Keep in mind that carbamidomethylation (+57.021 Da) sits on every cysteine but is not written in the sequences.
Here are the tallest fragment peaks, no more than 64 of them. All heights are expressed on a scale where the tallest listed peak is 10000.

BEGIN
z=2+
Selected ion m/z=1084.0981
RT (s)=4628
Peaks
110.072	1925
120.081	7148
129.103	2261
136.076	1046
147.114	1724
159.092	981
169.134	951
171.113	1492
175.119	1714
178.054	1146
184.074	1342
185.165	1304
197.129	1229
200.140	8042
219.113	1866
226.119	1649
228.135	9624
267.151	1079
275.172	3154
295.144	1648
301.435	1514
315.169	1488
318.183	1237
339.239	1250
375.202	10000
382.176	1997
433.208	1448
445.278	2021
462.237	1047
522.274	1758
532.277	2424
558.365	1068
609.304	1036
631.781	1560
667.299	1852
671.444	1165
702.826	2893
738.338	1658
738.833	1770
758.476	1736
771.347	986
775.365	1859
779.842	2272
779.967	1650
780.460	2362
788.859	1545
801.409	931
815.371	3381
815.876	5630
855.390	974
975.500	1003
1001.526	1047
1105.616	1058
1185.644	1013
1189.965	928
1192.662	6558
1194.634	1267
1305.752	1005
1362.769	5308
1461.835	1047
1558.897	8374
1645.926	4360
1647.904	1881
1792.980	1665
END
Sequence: NIFFSPVGISM[Dioxidation]ALSLLAVGAK (0.90)
Elemental formula: C100H163N23O28S | Monoisotopic mass: 2166.1759 Da | Mass error: +2.7 ppm | Matched intensity: 59% | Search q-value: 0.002 | Residues the ladder does not order: N1-I2, M11-L13, A17-V18, G19-A20
What each peak is: 120.081 (imm F), 129.103 (y1-18), 147.114 (y1), 169.134 (PV-28 internal), 171.113 (GI internal), 197.129 (PV internal), 200.140 (a2), 228.135 (b2), 267.151 (FF-28 internal), 275.172 (y3), 295.144 (FF internal), 375.202 (b3), 382.176 (FFS internal), 445.278 (y5), 522.274 (b4), 558.365 (y6), 609.304 (b5), 671.444 (y7), 758.476 (y8), 1105.616 (y11), 1192.662 (y12), 1305.752 (y13), 1362.769 (y14), 1461.835 (y15), 1558.897 (y16), 1645.926 (y17), 1792.980 (y18)

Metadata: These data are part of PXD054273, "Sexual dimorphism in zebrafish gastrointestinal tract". The sample was taken from Danio rerio. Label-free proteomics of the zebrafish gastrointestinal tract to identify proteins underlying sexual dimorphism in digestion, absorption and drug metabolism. The digest was prepared with trypsin. Instrument: Q Exactive HF (fragmentation by HCD).